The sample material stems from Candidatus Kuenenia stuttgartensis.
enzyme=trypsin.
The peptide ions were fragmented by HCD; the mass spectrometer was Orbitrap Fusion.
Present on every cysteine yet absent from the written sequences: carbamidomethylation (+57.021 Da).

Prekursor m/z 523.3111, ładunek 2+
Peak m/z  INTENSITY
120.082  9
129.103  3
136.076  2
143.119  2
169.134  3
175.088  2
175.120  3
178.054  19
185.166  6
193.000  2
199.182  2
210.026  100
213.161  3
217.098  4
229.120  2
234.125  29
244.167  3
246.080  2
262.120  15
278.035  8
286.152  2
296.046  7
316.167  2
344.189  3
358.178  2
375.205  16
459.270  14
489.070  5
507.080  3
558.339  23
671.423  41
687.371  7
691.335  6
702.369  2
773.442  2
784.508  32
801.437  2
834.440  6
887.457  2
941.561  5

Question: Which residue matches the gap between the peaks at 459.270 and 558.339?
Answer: The step is 99.069; valine (V) has residue mass 99.068 and matches it.

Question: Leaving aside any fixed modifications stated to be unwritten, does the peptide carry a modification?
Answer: Nope.

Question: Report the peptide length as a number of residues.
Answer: 9 residues long.

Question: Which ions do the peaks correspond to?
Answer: 175.12 (y1), 459.27 (y4), 558.34 (y5), 671.42 (y6), 784.51 (y7), 262.12 (b2), 375.21 (b3), 286.15 (y2-NH3), 358.18 (b3-NH3), 234.13 (a2), 185.17 (int IV-CO), 213.16 (int IV), 120.08 (Imm-F)

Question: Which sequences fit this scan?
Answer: {"NFIIVGVQR": "99%"}